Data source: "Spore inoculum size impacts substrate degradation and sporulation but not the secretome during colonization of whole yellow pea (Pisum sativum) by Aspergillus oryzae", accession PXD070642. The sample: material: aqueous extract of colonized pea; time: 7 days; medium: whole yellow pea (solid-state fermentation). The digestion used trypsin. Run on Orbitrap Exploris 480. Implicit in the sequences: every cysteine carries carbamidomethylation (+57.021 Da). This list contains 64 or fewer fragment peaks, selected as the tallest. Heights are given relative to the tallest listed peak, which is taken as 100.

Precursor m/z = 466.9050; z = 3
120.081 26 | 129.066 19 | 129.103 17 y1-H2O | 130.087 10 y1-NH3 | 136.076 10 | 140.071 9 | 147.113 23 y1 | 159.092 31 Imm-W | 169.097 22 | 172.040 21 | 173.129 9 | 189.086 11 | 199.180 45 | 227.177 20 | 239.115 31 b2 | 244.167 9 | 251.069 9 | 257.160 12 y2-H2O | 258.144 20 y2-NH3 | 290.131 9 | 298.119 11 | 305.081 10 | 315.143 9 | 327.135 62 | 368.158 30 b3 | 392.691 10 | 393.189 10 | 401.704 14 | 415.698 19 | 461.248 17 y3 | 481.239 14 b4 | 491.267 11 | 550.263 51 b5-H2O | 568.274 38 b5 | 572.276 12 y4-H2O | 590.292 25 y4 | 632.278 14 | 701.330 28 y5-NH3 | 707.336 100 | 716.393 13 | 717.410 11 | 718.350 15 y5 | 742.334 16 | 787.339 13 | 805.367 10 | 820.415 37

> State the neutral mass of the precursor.
1397.693 Da, found by subtracting 1.00728 from the m/z and multiplying the difference by 3.

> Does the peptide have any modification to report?
No, nothing to report.

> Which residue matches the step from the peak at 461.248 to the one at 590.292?
The gap amounts to 129.044; the matching residue is glutamate (E) at residue mass 129.043.

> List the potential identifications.
1) THELSLQEWQK	0.99

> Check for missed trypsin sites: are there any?
Zero.

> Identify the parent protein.
DNA, SC012 (AO090012000166, Q2UDH9, Aspergillus oryzae), residues 103 to 113.

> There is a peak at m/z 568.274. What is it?
Peak m/z 568.274 -> b5: the first 5 residues (THELS), charge 1+.